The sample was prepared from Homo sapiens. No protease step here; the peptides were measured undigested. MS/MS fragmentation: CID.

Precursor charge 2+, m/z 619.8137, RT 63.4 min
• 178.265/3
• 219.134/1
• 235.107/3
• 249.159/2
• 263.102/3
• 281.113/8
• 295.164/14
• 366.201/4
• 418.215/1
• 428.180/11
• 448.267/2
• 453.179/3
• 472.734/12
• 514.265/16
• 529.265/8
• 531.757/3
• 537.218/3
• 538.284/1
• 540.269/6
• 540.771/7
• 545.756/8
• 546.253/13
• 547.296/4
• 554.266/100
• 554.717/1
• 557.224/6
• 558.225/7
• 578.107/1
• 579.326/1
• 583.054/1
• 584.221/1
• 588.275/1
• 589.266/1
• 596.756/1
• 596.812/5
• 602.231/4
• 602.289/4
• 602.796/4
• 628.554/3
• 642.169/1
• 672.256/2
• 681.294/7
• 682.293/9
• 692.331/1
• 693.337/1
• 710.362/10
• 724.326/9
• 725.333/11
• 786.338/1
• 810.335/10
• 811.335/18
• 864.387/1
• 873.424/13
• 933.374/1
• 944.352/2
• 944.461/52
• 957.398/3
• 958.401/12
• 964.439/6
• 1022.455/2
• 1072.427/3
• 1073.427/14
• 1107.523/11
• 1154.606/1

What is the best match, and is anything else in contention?
RYNLYYAYL
Confidence: near certain

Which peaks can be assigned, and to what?
235.107: internal-YA
295.164: y(2)
366.201: y(3)
472.734: b(7)++
529.265: y(4)
545.756: b(8)-NH3++
547.296: b(4)
554.266: b(8)++
692.331: y(5)
693.337: b(5)-NH3
710.362: b(5)
873.424: b(6)
944.461: b(7)
1107.523: b(8)

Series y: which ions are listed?
y2, y3, y4 and y5.